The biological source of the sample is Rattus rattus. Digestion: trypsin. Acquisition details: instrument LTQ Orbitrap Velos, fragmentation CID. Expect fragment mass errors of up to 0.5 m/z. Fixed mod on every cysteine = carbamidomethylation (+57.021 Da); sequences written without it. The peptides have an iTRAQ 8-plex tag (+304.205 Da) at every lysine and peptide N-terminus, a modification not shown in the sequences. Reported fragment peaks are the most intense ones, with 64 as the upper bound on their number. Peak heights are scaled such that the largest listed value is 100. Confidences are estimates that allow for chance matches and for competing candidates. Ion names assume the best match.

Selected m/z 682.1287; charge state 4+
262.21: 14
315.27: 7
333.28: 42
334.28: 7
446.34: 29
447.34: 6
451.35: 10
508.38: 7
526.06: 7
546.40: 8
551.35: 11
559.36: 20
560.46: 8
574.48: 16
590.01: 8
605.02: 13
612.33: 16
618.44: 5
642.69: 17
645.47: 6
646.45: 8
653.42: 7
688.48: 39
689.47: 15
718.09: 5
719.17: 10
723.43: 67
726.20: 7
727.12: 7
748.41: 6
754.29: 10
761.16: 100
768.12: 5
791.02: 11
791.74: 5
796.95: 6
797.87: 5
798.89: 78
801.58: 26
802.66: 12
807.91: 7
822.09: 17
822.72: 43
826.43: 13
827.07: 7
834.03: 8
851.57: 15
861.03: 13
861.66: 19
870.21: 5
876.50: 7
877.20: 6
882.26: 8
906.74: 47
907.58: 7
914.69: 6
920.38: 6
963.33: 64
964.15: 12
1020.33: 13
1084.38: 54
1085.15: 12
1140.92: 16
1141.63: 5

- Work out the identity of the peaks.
  262.21 is y2 | 315.27 is y3-18 | 333.28 is y3 | 446.34 is y4 | 447.34 is y4 isotope | 526.06 is b4(2+) | 559.36 is y5 | 560.46 is y5 isotope | 590.01 is b6(2+) | 618.44 is b3 | 688.48 is y6 | 689.47 is y6 isotope | 791.02 is b10(2+) | 801.58 is y7 | 802.66 is y7 isotope | 826.43 is b11(2+) | 906.74 is b12(2+) | 914.69 is y8 | 963.33 is b13(2+) | 1084.38 is b15(2+) | 1140.92 is b16(2+)

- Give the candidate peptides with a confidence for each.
  EAIKGAGTDEACLIEILASR
Certainty: confident

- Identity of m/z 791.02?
  What appears at m/z 791.02 is b10(2+), namely the first 10 residues (EAIKGAGTDE), charge 2+.

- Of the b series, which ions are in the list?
  b3, b4, b6, b10, b11, b12, b13, b15 and b16.